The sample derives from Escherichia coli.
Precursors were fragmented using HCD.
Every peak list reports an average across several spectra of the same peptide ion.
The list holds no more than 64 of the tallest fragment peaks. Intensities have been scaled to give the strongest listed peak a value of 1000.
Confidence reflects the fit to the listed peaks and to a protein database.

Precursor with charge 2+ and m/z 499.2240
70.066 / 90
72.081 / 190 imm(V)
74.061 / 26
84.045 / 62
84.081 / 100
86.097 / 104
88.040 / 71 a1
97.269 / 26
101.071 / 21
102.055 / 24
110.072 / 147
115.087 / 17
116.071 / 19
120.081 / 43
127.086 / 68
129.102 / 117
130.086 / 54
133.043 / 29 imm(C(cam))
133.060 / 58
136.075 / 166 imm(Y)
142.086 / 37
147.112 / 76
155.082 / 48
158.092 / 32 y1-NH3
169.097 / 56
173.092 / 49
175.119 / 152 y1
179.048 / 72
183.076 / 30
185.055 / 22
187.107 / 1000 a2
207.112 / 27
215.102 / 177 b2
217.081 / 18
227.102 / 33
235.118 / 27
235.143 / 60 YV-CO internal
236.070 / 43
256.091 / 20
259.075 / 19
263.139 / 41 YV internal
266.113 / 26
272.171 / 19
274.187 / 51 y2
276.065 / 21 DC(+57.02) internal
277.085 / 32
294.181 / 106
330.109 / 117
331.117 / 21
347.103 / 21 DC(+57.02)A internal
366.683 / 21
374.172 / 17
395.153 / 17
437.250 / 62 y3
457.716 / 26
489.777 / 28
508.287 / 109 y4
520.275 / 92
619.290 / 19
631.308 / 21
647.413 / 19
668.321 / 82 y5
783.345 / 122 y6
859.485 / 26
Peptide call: DVDC(+57.02)AYVR
How sure: 0.99
Molecular formula: C41H64N12O15S
Intensity explained: 52%
Bonds covered: 6 of 7
Stretches of unproven order: D1-V2